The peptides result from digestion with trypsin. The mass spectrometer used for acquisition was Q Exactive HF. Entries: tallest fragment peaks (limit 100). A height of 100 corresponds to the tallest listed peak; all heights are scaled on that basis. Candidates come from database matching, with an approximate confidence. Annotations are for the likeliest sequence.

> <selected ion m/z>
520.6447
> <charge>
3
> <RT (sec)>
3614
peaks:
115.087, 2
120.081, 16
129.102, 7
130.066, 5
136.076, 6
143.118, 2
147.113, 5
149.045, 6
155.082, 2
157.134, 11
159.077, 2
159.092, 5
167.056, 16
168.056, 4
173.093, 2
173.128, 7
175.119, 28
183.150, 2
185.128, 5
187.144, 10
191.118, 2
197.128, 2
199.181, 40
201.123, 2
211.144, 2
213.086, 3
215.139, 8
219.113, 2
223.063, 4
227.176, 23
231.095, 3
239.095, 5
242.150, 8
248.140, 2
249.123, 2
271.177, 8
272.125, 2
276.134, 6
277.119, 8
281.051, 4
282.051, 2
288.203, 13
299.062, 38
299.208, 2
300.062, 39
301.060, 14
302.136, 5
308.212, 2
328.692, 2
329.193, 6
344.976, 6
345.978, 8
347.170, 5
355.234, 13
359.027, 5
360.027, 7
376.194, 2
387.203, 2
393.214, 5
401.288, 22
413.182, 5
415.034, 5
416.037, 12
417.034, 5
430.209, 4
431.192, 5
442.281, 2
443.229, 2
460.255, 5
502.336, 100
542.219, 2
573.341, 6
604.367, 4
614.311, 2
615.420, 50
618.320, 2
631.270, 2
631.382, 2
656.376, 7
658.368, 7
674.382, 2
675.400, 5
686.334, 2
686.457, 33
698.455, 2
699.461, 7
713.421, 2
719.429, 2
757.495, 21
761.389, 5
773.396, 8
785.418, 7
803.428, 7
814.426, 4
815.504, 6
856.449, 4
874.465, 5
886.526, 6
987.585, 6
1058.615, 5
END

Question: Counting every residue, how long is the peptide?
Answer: Number of residues: 14.

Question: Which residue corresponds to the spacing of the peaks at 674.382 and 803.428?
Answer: It works out to 129.046, which fits glutamate (E) (residue mass 129.043).

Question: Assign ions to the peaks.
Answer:
ion	m/z
y(4)	502.34
y(5)	615.42
a(2)	199.18
y(6)	686.46
y(1)	175.12
b(2)	227.18
y(3)	401.29
y(7)	757.50
Imm-F	120.08
y(2)	288.20
b(3)	355.23
internal-AI-28	157.13
internal-IT-28	187.14
internal-IQ	242.15
internal-IT	215.14
y(2)-17	271.18
b(7)	803.43
b(7)-18	785.42
b(6)-18	656.38
y(12)-18^2	658.37
y(9)	987.59
internal-QF	276.13
b(5)	573.34
y(10)	1058.62
internal-AI	185.13
internal-ATE	302.14
internal-QFA	347.17
internal-IQFA	460.26
b(8)	874.47
b(8)-18	856.45
internal-IT-18	197.13
y(5)^2	308.21
y(5)-18^2	299.21
internal-QF-28	248.14
b(6)	674.38
internal-AT-18	155.08
internal-FA	219.11
internal-EAA	272.13
internal-AT	173.09
internal-FA-28	191.12

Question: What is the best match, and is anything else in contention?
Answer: IIQFATEAAITILR
Estimated probability: 99%